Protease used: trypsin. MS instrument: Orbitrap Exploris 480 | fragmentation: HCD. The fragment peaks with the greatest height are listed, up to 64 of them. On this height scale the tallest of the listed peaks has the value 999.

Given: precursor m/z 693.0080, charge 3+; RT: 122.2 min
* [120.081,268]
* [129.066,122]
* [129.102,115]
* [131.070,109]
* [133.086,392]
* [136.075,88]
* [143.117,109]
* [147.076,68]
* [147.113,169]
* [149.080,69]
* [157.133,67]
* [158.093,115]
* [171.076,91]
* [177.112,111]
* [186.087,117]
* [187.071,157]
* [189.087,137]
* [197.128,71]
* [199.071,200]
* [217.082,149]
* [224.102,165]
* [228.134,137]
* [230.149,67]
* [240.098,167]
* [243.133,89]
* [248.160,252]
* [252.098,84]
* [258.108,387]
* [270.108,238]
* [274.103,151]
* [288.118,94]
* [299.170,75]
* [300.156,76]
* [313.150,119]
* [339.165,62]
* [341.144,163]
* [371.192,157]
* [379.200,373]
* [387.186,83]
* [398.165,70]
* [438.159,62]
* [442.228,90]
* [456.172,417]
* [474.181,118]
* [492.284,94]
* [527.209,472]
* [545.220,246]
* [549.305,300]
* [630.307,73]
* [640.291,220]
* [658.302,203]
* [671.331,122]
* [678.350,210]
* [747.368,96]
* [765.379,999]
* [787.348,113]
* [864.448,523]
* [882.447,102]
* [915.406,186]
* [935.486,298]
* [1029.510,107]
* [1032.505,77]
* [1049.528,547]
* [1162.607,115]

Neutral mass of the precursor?
The calculation (m/z − 1.00728) × 3 returns 2076.002 Da.

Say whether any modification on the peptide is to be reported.
None.

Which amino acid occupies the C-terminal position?
That is lysine (K).

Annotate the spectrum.
129.10 -> y(1)-H2O | 147.11 -> y(1) | 158.09 -> int(NA-CO) | 186.09 -> int(NA) | 187.07 -> int(AD) | 189.09 -> a(2) | 199.07 -> b(2)-H2O | 217.08 -> b(2) | 228.13 -> int(IN) | 230.15 -> y(2)-H2O | 240.10 -> int(EQ-H2O) | 243.13 -> int(LE) | 248.16 -> y(2) | 258.11 -> int(EQ) | 270.11 -> b(3)-H2O | 274.10 -> int(SEG) | 288.12 -> b(3) | 299.17 -> int(INA) | 300.16 -> int(DAL) | 341.14 -> b(4)-H2O | 371.19 -> int(LEQ) | 379.20 -> y(3) | 387.19 -> int(AVSE) | 442.23 -> int(ALEQ) | 456.17 -> b(5)-H2O | 474.18 -> b(5) | 492.28 -> y(4) | 527.21 -> b(6)-H2O | 545.22 -> b(6) | 549.31 -> y(5) | 630.31 -> a(7) | 640.29 -> b(7)-H2O | 658.30 -> b(7) | 678.35 -> y(6) | 747.37 -> y(7)-H2O | 765.38 -> y(7) | 787.35 -> b(8) | 864.45 -> y(8) | 915.41 -> b(9) | 935.49 -> y(9) | 1032.51 -> y(10)-NH3 | 1049.53 -> y(10) | 1162.61 -> y(11)

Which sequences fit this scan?
1. ESAADALEQINAVSEGIMTK, 99%

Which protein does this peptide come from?
Nucleolar protein 56 (AXG93_2415s1090, A0A176VUP9), residues 98 to 117.

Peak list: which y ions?
y1, y2, y3, y4, y5, y6, y7, y8, y9, y10 and y11.